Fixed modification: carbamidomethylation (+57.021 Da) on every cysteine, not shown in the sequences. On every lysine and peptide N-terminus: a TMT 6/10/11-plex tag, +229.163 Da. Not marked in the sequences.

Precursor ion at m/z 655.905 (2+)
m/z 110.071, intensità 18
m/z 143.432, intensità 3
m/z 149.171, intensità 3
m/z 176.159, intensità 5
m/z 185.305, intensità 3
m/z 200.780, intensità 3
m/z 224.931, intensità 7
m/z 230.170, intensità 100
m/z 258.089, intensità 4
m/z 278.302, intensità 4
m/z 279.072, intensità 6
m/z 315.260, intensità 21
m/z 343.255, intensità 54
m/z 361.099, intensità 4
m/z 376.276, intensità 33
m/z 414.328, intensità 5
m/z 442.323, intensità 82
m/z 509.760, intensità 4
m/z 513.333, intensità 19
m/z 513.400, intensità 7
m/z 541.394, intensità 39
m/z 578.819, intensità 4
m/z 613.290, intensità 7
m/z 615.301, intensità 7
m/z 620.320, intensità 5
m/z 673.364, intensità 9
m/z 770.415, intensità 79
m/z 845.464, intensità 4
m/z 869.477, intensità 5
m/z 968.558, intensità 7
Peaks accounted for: cleaved tag 230.170; b2+ 442.323; y4+ 770.415; b1+ 343.255; b3+ 541.394; y1+ 376.276; a1+ 315.260; y2+ 513.333; Imm-H 110.071; y3+ 673.364; y6+ 968.558; a3+ 513.400; a2+ 414.328; y5+ 869.477; internal PC 258.089
Suggested sequence: LVVPCHK
Confidence: 99%
Chemical formula: C54[13C]8H105N13[15N]2O13S
Calculated mass: 1309.7946 Da
Explained intensity: 87%
Backbone bonds with an ion: 6 of 6
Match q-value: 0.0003
Organism: Homo sapiens
Residues the ladder does not order: none

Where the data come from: Species sampled: Homo sapiens. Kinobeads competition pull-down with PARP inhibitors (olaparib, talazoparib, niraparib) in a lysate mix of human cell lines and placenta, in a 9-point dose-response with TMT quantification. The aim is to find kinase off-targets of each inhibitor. Sample conditions: material: lysate mix of HEK293, K-562, HepG2 cells and placenta; method: kinobeads pull-down, TMT labelled. Protease for the digest: trypsin.